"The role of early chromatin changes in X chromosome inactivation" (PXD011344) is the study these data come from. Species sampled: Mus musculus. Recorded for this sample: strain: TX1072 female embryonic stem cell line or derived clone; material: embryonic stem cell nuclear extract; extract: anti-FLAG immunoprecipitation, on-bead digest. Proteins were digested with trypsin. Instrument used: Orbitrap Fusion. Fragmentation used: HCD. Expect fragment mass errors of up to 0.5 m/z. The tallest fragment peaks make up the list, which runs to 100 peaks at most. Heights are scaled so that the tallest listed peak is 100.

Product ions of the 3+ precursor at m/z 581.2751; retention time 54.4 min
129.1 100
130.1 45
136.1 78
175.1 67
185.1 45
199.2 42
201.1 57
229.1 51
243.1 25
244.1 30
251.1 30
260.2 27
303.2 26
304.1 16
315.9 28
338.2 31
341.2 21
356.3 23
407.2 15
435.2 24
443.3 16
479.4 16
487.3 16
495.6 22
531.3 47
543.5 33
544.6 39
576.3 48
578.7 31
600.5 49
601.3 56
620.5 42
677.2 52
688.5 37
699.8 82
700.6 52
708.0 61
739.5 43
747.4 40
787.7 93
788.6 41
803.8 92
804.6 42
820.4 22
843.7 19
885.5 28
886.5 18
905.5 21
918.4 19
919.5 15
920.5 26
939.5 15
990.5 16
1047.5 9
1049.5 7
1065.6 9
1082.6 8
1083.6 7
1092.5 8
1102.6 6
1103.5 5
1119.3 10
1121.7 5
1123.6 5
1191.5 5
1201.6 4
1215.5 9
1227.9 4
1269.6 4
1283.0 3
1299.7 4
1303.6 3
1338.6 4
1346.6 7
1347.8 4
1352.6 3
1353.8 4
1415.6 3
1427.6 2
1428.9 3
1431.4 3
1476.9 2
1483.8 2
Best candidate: ENIIAFDDM(ox)IEPYR - 0.99
Mods: oxidation on M9
Monoisotopic mass: 1740.8029 Da
Error: +0.3 ppm
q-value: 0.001
Source protein: Solute carrier family 12 member 2 (Slc12a2, P55012)
Organism: Mus musculus
Peak assignments:
175.1 → y1 +R
338.2 → y2 +Y
435.2 → y3 +P
677.2 → y5 +IE
939.5 → y7 +DM(ox)
1201.6 → y9 +FD
601.3 → y9²⁺
244.1 → b2 +EN
688.5 → b6
918.4 → b8 +DD
1065.6 → b9 +M(ox)
1047.5 → b9-H2O
136.1 → imm Y